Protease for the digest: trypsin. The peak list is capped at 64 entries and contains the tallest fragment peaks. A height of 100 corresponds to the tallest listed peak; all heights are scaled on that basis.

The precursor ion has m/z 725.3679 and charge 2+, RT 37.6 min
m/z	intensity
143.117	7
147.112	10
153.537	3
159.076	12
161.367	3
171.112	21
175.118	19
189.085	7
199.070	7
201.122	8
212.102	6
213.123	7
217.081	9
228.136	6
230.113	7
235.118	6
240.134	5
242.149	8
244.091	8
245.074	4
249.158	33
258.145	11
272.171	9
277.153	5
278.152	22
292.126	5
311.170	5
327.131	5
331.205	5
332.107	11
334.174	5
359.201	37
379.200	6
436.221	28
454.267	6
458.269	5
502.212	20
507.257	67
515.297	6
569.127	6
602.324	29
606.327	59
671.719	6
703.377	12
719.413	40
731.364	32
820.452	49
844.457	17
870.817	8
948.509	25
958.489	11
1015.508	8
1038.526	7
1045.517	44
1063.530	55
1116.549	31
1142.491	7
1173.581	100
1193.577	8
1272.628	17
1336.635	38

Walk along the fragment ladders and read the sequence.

At charge 2+, a precursor m/z of 725.3679 gives a neutral mass of 1448.721 Da.

In the y series, reading runs from the C-terminus and begins at water plus a proton (19.018):
y1 147.112: +128.094 = K
y2 278.152: +131.040 = M
y3 379.200: +101.048 = T
y4 436.221: +57.021 = G
y5 507.257: +71.036 = A
y6 606.327: +99.070 = V
y7 719.413: +113.086 = L/I
y8 820.452: +101.039 = T
y9 948.509: +128.057 = Q
y10 1063.530: +115.021 = D
y(n) 1336.635: +273.105 = a gap consistent with S + W
Between the last y ion and the whole peptide (MH+): 113.09 = L/I

b series, read from the N-terminus, beginning at a proton (1.007):
b2 171.112: +170.105 = a gap consistent with A + V, or G + L/I
b3 258.145: +87.033 = S
b5 502.212: +244.067 = a gap consistent with D + E

b 171.112 plus y 1336.635 differs from the neutral mass plus two protons by 57.01 = G
b 258.145 plus y 1063.530 differs from the neutral mass plus two protons by 129.06 = E

Answer: the peptide is LGSEDQTIVAGTMK, with calculated mass 1448.718 Da. The masses do not tell L from I, so that choice is not read from the ladders.

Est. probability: 0.99
Annotated peaks: a2 (143.117), y1 (147.112), int. GT (159.076), b2 (171.112), int. SE-CO (189.085), int. SE-H2O (199.070), int. QT-H2O (212.102), int. SE (217.081), int. VAG (228.136), int. QT (230.113), b3-H2O (240.134), int. DQ (244.091), int. ED (245.074), b3 (258.145), y2 (278.152), int. SED (332.107), y3 (379.200), y4 (436.221), b5 (502.212), y5 (507.257), y6 (606.327), y7 (719.413), y8 (820.452), y9 (948.509), y10-H2O (1045.517), y10 (1063.530), y13 (1336.635)